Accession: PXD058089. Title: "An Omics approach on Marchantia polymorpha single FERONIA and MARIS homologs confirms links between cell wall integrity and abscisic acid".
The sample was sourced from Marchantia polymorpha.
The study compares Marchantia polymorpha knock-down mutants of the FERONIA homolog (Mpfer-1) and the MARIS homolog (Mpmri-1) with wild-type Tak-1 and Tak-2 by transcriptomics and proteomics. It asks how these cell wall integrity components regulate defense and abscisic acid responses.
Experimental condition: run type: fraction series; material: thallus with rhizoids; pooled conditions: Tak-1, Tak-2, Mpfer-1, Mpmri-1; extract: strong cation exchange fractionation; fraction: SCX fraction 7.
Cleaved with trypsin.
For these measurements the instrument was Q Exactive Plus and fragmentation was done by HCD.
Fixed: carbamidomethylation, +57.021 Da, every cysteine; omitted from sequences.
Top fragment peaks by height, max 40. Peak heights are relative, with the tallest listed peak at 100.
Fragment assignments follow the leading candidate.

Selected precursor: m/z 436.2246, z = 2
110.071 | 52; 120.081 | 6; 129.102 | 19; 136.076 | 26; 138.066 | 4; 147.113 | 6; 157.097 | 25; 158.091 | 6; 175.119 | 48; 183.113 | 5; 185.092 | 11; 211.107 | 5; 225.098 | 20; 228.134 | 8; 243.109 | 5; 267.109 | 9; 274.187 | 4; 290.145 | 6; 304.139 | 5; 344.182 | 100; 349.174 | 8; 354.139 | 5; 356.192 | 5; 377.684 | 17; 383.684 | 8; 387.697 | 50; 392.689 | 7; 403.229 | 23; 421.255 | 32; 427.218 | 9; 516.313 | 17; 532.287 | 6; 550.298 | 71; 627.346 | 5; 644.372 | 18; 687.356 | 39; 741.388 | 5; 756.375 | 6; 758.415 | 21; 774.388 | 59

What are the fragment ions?
m/z 175.12: y1
m/z 274.19: y2
m/z 421.26: y3
m/z 550.30: y4
m/z 687.36: y5
m/z 344.18: y5^2
m/z 774.39: y6
m/z 387.70: y6^2
m/z 185.09: b2
m/z 158.09: y1-NH3
m/z 532.29: y4-H2O
m/z 756.38: y6-H2O
m/z 304.14: b3-H2O
m/z 157.10: a2
m/z 427.22: precursor-H2O^2
m/z 225.10: int(SH)
m/z 267.11: int(HE)
m/z 354.14: int(SHE)
m/z 110.07: immonium H
m/z 120.08: immonium F

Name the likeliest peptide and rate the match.
PSHEFVR - almost certain, 99%

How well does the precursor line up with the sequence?
We calculate m/z 436.2247, so the error is -0.2 ppm.